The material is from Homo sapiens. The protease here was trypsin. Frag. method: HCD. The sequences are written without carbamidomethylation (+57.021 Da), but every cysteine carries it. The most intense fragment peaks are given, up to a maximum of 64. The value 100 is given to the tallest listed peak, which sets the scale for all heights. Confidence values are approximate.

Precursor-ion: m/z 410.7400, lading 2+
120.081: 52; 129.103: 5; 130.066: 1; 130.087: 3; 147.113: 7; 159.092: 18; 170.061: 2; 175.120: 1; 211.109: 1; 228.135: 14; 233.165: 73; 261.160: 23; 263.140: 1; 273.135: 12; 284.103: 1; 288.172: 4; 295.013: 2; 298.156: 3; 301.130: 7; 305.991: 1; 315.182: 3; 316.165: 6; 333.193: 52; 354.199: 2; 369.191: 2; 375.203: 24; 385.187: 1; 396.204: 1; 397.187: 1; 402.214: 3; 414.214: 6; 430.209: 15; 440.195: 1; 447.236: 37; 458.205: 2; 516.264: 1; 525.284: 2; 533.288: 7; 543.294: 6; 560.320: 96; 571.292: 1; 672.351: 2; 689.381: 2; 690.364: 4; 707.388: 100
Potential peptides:
  IFLNWK (50%)
  IFINWK (50%)
These differ only by I and L, which have the same mass.
Annotated peaks for the first candidate: 147.113: y1 | 333.193: y2 | 447.236: y3 | 560.320: y4 | 707.388: y5 | 354.199: y5 2+ | 261.160: b2 | 129.103: y1-H2O | 130.087: y1-NH3 | 315.182: y2-H2O | 316.165: y2-NH3 | 430.209: y3-NH3 | 543.294: y4-NH3 | 690.364: y5-NH3 | 233.165: a2 | 228.135: internal LN | 273.135: internal NW-CO | 301.130: internal NW | 375.203: internal FLN | 414.214: internal LNW | 120.081: immonium F | 159.092: immonium W